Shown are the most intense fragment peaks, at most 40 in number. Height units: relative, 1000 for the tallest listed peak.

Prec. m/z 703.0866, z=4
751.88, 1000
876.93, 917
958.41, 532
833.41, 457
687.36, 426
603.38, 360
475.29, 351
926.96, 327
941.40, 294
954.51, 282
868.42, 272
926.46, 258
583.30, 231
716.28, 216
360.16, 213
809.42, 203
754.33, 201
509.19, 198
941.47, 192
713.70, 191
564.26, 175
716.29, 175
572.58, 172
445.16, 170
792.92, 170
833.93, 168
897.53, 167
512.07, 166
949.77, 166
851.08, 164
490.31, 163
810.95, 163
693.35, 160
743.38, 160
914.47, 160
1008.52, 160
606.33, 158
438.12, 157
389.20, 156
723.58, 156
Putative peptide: ELDKNGDGEVSYEEFEAFFKKLSQ [fairly confident]
Modified residues: none
Intensity explained: 53%
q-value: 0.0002
Organism: Mus musculus
Neutral mass: 2808.317 Da
Order not fixed by the main ion series: E1-E9, E14-A17, K21-Q24
Interpreted peaks:
- 475.29: y4
- 603.38: y5
- 897.53: y7
- 687.36: y11++
- 751.88: y12++
- 833.41: y13++
- 876.93: y14++
- 926.46: y15++
- 958.41: b9
- 868.42: y14-NH3++
- 754.33: b7-H2O
- 509.19: internal SYEE
- 926.96: y15++ isotope

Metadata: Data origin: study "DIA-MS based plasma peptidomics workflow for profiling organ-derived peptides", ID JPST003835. The biological material was derived from Mus musculus. Recorded for this sample: material: kidney; extract: endogenous peptide extract. Enzyme: none (no digestion step). The mass spectrometer used for acquisition was timsTOF HT.